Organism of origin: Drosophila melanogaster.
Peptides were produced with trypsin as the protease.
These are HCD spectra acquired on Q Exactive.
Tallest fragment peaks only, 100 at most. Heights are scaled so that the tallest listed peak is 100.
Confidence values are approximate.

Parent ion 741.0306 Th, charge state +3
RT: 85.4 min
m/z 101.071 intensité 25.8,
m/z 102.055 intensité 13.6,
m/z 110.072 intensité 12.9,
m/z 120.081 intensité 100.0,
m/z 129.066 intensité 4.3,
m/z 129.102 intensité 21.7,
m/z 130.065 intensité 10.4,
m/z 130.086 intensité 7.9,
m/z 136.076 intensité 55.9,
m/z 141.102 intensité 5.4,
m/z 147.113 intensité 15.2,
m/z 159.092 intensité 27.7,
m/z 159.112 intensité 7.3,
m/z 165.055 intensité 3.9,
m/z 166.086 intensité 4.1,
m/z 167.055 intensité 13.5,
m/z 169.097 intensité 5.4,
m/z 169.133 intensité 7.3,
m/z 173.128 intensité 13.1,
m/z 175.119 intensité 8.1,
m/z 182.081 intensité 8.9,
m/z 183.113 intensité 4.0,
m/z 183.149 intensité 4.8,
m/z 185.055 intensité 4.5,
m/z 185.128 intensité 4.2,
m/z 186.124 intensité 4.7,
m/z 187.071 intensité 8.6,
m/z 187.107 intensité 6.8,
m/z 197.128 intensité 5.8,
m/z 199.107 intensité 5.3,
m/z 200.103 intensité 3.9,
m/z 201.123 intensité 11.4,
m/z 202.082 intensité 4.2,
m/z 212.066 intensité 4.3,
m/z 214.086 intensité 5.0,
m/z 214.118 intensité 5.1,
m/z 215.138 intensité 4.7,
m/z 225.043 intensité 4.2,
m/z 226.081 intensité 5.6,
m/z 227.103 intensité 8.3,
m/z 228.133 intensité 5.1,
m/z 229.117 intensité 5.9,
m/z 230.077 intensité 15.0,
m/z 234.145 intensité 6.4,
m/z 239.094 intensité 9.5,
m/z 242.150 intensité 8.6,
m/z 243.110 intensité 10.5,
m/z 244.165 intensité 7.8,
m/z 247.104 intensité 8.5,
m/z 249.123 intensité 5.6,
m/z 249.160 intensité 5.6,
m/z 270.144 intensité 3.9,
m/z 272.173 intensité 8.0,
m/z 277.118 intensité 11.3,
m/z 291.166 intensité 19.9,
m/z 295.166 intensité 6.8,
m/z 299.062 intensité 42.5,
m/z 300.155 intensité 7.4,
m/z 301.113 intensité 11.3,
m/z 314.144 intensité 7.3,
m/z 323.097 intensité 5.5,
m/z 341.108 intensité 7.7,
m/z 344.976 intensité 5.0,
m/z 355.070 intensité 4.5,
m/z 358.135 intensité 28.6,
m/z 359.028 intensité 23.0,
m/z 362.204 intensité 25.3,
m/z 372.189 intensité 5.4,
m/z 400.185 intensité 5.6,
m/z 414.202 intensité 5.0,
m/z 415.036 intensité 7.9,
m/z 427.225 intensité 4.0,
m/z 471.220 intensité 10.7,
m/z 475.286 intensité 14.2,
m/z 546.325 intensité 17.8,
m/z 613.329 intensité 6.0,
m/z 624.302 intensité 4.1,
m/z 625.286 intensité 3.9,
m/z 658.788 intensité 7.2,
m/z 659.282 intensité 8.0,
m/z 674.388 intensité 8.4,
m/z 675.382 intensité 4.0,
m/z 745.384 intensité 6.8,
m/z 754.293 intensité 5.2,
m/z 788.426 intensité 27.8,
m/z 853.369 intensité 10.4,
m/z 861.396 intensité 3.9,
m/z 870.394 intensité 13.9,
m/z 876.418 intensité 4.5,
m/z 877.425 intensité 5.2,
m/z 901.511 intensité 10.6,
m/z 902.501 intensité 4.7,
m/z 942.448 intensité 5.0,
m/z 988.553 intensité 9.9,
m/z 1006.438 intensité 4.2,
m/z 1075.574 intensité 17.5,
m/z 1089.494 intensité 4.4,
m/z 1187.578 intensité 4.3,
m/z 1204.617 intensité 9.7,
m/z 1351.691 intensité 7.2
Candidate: DNQLGENVFESSLNQALAGSK
Confidence: 0.99
Theoretical neutral mass: 2220.0659 Da
Error: +1.9 ppm
Bonds covered: 15 of 20
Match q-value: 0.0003
Neutral mass: 2220.070 Da
Matched peaks: immonium F = 120.081 | b3 = 358.135 | y8 = 788.426 | immonium Q = 101.071 | y4 = 362.204 | y1-H2O = 129.102 | y3 = 291.166 | y6 = 546.325 | y11 = 1075.574 | y1 = 147.113 | b2 = 230.077 | y5 = 475.286 | b8 = 870.394 | immonium E = 102.055 | int GEN = 301.113 | b4 = 471.220 | y9 = 901.511 | b8-NH3 = 853.369 | y12 = 1204.617 | int LAG = 242.150 | y7 = 674.388 | y1-NH3 = 130.086 | b3-NH3 = 341.108 | int LGE = 300.155 | int NQA = 314.144 | y13 = 1351.691 | y2 = 234.145 | int GENV = 400.185 | b2-H2O = 212.066 | a2 = 202.082